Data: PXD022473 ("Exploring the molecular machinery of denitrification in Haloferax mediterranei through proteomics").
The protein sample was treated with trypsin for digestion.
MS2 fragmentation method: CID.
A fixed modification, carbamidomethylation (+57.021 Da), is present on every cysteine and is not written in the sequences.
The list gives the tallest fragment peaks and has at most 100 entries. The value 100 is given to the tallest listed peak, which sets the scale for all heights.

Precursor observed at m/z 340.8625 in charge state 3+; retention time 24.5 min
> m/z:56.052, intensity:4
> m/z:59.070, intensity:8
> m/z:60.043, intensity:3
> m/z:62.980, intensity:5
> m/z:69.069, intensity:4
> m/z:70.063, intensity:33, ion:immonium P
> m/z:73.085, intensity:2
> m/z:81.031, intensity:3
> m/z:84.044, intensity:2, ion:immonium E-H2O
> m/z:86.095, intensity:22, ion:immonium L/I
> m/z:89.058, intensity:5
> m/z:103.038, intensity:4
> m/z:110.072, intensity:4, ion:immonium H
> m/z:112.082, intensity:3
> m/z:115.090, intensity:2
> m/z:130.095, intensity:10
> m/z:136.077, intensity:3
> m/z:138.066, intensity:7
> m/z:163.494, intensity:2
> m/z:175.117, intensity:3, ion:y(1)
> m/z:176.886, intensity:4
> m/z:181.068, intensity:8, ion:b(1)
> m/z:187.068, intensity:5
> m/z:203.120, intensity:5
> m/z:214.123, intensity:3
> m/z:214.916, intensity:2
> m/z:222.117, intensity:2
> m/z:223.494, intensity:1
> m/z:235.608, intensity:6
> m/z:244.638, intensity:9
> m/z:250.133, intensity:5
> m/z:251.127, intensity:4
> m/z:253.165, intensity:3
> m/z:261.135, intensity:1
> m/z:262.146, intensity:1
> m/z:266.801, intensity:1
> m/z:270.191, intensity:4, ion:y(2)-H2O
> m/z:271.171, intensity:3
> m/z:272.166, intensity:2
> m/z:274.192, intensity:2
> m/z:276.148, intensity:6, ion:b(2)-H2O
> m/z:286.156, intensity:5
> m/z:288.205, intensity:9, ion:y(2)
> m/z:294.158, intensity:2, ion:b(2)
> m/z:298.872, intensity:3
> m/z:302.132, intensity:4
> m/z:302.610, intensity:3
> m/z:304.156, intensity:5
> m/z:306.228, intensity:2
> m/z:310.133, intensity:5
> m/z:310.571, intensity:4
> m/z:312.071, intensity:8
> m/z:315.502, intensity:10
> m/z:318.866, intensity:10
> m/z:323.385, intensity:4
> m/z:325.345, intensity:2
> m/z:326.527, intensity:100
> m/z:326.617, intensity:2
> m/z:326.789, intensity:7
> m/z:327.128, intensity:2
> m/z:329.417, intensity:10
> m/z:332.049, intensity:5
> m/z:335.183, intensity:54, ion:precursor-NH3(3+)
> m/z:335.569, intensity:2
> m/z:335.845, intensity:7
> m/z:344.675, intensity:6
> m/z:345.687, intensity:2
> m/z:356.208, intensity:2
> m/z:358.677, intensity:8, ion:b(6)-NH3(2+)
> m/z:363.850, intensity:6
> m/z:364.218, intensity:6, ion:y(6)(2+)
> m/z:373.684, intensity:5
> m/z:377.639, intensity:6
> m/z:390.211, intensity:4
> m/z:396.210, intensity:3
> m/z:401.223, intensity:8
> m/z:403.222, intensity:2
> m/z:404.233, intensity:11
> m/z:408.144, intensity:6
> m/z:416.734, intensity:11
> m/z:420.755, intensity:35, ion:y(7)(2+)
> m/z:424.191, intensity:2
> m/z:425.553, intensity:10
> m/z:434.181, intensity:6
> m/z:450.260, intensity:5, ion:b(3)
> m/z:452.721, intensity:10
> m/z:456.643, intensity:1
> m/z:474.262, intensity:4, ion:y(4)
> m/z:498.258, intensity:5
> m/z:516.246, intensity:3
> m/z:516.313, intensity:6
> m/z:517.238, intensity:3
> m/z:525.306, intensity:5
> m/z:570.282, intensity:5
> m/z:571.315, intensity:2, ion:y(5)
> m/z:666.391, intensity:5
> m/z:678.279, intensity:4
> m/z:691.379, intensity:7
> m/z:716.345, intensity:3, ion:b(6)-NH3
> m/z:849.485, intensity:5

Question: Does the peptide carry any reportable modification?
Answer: Yes, it carries carbamylation on the N-terminus.

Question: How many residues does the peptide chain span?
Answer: 8 residues.

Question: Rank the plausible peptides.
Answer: [Carbamyl]-HLRPGEIR (confidence 85%)

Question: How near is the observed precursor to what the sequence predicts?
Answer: +3.1 ppm, based on a calculated m/z of 340.8614.

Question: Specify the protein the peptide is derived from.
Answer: Gluconate dehydratase (gnaD, I3R4V0), residues 202 to 209.

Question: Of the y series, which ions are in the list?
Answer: y1, y2, y4, y5, y6 and y7.

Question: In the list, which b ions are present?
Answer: b1, b2 and b3.